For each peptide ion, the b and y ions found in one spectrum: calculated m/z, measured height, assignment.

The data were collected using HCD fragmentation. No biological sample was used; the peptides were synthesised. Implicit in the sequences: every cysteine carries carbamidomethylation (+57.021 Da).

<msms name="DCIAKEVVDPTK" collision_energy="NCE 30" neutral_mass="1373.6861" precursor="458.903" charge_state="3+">
<data>
<pt mz="147.113" intensity="270" ion="y1"/>
<pt mz="173.110" intensity="30" ion="y3²⁺"/>
<pt mz="230.624" intensity="20" ion="y4²⁺"/>
<pt mz="248.160" intensity="110" ion="y2"/>
<pt mz="276.065" intensity="420" ion="b2"/>
<pt mz="280.158" intensity="20" ion="y5²⁺"/>
<pt mz="345.213" intensity="999" ion="y3"/>
<pt mz="359.165" intensity="30" ion="b6²⁺"/>
<pt mz="389.149" intensity="100" ion="b3"/>
<pt mz="458.261" intensity="200" ion="y8²⁺"/>
<pt mz="460.186" intensity="50" ion="b4"/>
<pt mz="460.240" intensity="280" ion="y4"/>
<pt mz="493.779" intensity="240" ion="y9²⁺"/>
<pt mz="550.322" intensity="250" ion="y10²⁺"/>
<pt mz="559.309" intensity="390" ion="y5"/>
<pt mz="588.281" intensity="30" ion="b5"/>
<pt mz="630.337" intensity="40" ion="y11²⁺"/>
<pt mz="658.377" intensity="190" ion="y6"/>
<pt mz="717.324" intensity="240" ion="b6"/>
<pt mz="787.420" intensity="260" ion="y7"/>
<pt mz="816.392" intensity="160" ion="b7"/>
<pt mz="915.515" intensity="60" ion="y8"/>
<pt mz="986.552" intensity="30" ion="y9"/>
</data>
</msms>

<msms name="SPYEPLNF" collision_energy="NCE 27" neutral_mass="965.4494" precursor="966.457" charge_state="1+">
<data>
<pt mz="185.092" intensity="40" ion="b2"/>
<pt mz="280.129" intensity="220" ion="y2"/>
<pt mz="348.155" intensity="100" ion="b3"/>
<pt mz="393.213" intensity="40" ion="y3"/>
<pt mz="477.198" intensity="350" ion="b4"/>
<pt mz="490.266" intensity="999" ion="y4"/>
<pt mz="574.251" intensity="60" ion="b5"/>
<pt mz="619.309" intensity="70" ion="y5"/>
<pt mz="687.335" intensity="120" ion="b6"/>
<pt mz="801.378" intensity="80" ion="b7"/>
<pt mz="879.425" intensity="30" ion="y7"/>
</data>
</msms>

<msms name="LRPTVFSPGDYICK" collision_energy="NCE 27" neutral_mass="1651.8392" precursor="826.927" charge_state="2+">
<data>
<pt mz="147.113" intensity="200" ion="y1"/>
<pt mz="270.192" intensity="390" ion="b2"/>
<pt mz="307.143" intensity="999" ion="y2"/>
<pt mz="420.228" intensity="230" ion="y3"/>
<pt mz="583.291" intensity="450" ion="y4"/>
<pt mz="617.317" intensity="310" ion="b11²⁺"/>
<pt mz="673.859" intensity="230" ion="b12²⁺"/>
<pt mz="801.462" intensity="280" ion="b7"/>
<pt mz="852.392" intensity="270" ion="y7"/>
<pt mz="939.424" intensity="190" ion="y8"/>
<pt mz="1070.563" intensity="749" ion="b10"/>
<pt mz="1233.626" intensity="539" ion="b11"/>
<pt mz="1346.710" intensity="779" ion="b12"/>
<pt mz="1383.661" intensity="380" ion="y12"/>
</data>
</msms>

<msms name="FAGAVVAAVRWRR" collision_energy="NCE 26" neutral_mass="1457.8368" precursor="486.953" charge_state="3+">
<data>
<pt mz="175.119" intensity="60" ion="y1"/>
<pt mz="219.113" intensity="170" ion="b2"/>
<pt mz="276.134" intensity="50" ion="b3"/>
<pt mz="347.171" intensity="30" ion="b4"/>
<pt mz="457.775" intensity="30" ion="y7²⁺"/>
<pt mz="507.309" intensity="130" ion="y8²⁺"/>
<pt mz="556.844" intensity="170" ion="y9²⁺"/>
<pt mz="592.362" intensity="70" ion="y10²⁺"/>
<pt mz="620.873" intensity="999" ion="y11²⁺"/>
<pt mz="656.391" intensity="330" ion="y12²⁺"/>
</data>
</msms>

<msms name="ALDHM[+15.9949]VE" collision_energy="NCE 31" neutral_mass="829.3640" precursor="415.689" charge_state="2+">
<data>
<pt mz="148.060" intensity="999" ion="y1"/>
<pt mz="185.128" intensity="380" ion="b2"/>
<pt mz="247.129" intensity="60" ion="y2"/>
<pt mz="394.164" intensity="270" ion="y3"/>
<pt mz="437.214" intensity="420" ion="b4"/>
<pt mz="531.223" intensity="170" ion="y4"/>
<pt mz="584.250" intensity="769" ion="b5"/>
<pt mz="646.250" intensity="440" ion="y5"/>
<pt mz="683.318" intensity="220" ion="b6"/>
<pt mz="759.334" intensity="150" ion="y6"/>
</data>
</msms>

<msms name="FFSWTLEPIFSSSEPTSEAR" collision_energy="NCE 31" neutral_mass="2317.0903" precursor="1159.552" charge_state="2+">
<data>
<pt mz="175.119" intensity="30" ion="y1"/>
<pt mz="246.156" intensity="60" ion="y2"/>
<pt mz="295.144" intensity="90" ion="b2"/>
<pt mz="382.176" intensity="80" ion="b3"/>
<pt mz="462.231" intensity="20" ion="y4"/>
<pt mz="660.331" intensity="210" ion="y6"/>
<pt mz="669.303" intensity="20" ion="b5"/>
<pt mz="704.341" intensity="30" ion="y13²⁺"/>
<pt mz="782.387" intensity="10" ion="b6"/>
<pt mz="789.374" intensity="30" ion="y7"/>
<pt mz="876.406" intensity="50" ion="y8"/>
<pt mz="911.430" intensity="20" ion="b7"/>
<pt mz="963.438" intensity="70" ion="y9"/>
<pt mz="1050.470" intensity="150" ion="y10"/>
<pt mz="1197.538" intensity="150" ion="y11"/>
<pt mz="1310.622" intensity="30" ion="y12"/>
<pt mz="1407.675" intensity="999" ion="y13"/>
<pt mz="1536.718" intensity="200" ion="y14"/>
<pt mz="1649.802" intensity="90" ion="y15"/>
<pt mz="1750.849" intensity="80" ion="y16"/>
</data>
</msms>

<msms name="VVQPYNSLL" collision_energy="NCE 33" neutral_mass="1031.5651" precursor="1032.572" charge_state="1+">
<data>
<pt mz="199.144" intensity="340" ion="b2"/>
<pt mz="245.186" intensity="130" ion="y2"/>
<pt mz="327.203" intensity="569" ion="b3"/>
<pt mz="332.218" intensity="30" ion="y3"/>
<pt mz="424.255" intensity="80" ion="b4"/>
<pt mz="446.261" intensity="90" ion="y4"/>
<pt mz="587.319" intensity="60" ion="b5"/>
<pt mz="609.324" intensity="20" ion="y5"/>
<pt mz="701.362" intensity="50" ion="b6"/>
<pt mz="706.377" intensity="999" ion="y6"/>
<pt mz="788.394" intensity="80" ion="b7"/>
<pt mz="834.436" intensity="70" ion="y7"/>
<pt mz="901.478" intensity="30" ion="b8"/>
</data>
</msms>

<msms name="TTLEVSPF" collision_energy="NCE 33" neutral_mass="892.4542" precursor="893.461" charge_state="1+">
<data>
<pt mz="166.086" intensity="40" ion="y1"/>
<pt mz="203.103" intensity="170" ion="b2"/>
<pt mz="263.139" intensity="999" ion="y2"/>
<pt mz="316.187" intensity="140" ion="b3"/>
<pt mz="350.171" intensity="470" ion="y3"/>
<pt mz="445.229" intensity="699" ion="b4"/>
<pt mz="544.298" intensity="160" ion="b5"/>
<pt mz="631.330" intensity="80" ion="b6"/>
</data>
</msms>